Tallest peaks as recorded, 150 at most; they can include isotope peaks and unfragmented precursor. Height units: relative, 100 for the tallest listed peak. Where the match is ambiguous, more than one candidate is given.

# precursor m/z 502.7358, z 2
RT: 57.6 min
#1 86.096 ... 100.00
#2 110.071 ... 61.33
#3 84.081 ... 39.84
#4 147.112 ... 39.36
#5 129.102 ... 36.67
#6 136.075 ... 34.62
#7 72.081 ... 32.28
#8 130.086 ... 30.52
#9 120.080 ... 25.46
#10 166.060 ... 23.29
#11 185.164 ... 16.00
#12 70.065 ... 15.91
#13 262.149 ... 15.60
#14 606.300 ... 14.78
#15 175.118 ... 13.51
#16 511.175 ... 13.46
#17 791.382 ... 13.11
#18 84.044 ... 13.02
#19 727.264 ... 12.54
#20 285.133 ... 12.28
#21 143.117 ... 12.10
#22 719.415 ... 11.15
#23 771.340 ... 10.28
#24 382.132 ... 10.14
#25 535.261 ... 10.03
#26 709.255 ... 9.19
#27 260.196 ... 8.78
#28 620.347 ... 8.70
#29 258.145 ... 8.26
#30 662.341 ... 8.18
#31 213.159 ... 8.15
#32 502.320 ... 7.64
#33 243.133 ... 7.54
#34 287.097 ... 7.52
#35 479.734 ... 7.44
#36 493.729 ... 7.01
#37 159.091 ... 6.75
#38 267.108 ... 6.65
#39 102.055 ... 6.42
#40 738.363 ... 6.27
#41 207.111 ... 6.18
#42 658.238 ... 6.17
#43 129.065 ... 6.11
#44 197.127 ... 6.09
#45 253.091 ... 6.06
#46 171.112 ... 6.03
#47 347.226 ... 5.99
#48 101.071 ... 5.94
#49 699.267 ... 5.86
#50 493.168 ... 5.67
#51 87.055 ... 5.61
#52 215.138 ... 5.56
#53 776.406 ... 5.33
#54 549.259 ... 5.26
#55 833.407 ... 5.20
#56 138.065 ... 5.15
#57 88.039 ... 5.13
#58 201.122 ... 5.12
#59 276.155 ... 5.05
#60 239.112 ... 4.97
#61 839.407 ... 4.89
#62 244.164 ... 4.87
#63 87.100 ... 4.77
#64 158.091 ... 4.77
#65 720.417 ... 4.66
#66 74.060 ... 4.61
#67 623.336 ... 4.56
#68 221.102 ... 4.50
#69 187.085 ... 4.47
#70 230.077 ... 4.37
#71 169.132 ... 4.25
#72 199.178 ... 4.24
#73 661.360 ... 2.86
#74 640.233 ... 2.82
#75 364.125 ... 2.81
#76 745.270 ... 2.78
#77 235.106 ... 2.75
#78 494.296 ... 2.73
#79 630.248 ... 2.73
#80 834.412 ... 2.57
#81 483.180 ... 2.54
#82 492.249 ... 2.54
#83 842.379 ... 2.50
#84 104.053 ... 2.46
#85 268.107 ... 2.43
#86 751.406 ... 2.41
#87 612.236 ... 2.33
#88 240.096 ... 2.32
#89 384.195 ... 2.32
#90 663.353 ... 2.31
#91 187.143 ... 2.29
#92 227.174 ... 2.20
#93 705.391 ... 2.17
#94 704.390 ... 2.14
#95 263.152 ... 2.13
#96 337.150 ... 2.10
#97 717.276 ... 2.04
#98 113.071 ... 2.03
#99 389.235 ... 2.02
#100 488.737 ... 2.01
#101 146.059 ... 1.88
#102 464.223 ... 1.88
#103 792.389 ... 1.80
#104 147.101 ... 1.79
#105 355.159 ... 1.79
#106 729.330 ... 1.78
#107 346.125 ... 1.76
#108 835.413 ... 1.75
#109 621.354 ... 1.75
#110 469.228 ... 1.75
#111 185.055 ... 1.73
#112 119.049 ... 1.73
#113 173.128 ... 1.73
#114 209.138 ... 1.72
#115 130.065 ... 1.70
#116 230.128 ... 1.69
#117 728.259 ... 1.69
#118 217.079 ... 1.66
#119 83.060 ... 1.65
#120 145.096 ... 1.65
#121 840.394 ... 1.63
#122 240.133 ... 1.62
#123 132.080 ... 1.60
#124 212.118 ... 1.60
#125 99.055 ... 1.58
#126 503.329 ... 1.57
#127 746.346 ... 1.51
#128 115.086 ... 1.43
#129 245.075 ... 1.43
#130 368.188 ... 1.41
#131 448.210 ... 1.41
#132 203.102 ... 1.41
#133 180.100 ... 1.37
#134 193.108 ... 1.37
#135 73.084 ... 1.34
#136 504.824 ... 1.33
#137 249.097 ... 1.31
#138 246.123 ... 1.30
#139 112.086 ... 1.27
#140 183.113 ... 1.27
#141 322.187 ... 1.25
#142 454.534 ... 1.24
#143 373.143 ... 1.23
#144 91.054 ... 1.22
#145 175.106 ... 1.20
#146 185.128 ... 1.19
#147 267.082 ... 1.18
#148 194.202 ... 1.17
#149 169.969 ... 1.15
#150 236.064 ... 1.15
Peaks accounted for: 147.112 y1, 260.196 y2, 347.226 y3, 494.296 y4, 623.336 y5, 253.091 b2, 382.132 b3, 511.175 b4, 658.238 b5, 745.270 b6, 373.143 b6^2+, 129.102 y1-H2O, 130.086 y1-NH3, 364.125 b3-H2O, 493.168 b4-H2O, 640.233 b5-H2O, 727.264 b6-H2O, 483.180 a4, 630.248 a5, 717.276 a6, 493.729 precursor-H2O^2+, 84.044 immonium E-H2O, 84.081 immonium K-NH3, 86.096 immonium L/I, 88.039 immonium D, 102.055 immonium E, 110.071 immonium H, 120.080 immonium F, 87.100 immonium L/I isotope
Ranked matches:
- HDEEFSIK [tentative]
- HDEEFISK [doubtful]
Neutral mass: 1003.457 Da

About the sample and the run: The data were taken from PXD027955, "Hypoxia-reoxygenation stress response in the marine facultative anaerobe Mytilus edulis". The biological source of the sample is Mytilus edulis. Experimental condition: material: digestive gland mitochondria; extract: phosphoprotein enrichment; treatment: normoxic control. The proteins had been digested by trypsin. Acquisition was done on Q Exactive.